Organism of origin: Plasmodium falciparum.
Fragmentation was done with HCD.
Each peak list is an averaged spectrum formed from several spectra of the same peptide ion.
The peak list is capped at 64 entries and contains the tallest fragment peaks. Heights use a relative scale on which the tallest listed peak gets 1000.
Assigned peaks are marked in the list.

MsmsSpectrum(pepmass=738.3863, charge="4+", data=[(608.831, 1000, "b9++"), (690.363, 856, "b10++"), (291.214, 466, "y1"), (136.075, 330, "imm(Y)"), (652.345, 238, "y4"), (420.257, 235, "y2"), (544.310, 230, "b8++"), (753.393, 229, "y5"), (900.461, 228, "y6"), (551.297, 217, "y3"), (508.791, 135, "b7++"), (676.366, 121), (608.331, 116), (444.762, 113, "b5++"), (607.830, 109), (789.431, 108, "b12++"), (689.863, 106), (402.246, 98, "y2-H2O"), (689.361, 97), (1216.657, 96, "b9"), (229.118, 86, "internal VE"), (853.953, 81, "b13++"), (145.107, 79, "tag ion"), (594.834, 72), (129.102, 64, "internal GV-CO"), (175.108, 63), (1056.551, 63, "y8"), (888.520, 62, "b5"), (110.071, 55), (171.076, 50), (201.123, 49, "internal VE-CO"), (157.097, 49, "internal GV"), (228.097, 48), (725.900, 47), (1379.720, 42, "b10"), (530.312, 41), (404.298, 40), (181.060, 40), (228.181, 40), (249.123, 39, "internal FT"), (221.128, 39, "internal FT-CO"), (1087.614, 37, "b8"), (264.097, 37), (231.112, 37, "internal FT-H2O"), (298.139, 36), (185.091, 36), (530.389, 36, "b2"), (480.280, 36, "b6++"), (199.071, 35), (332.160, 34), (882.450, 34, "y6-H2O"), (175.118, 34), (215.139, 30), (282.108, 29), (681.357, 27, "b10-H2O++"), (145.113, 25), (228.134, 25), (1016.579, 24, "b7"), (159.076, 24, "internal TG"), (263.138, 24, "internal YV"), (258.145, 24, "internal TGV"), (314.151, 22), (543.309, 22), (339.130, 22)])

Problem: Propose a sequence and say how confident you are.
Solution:
* [iTRAQ4plex]-IK[iTRAQ4plex]WGDAGAEYVVESTGVFTTMEK[iTRAQ4plex] 99%

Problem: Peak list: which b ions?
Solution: b2, b5, b6, b7, b8, b9, b10, b12 and b13.

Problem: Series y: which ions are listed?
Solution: y1, y2, y3, y4, y5, y6 and y8.

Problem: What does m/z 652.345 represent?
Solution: What appears at m/z 652.345 is y4, namely the last 4 residues (TMEK), charge 1+.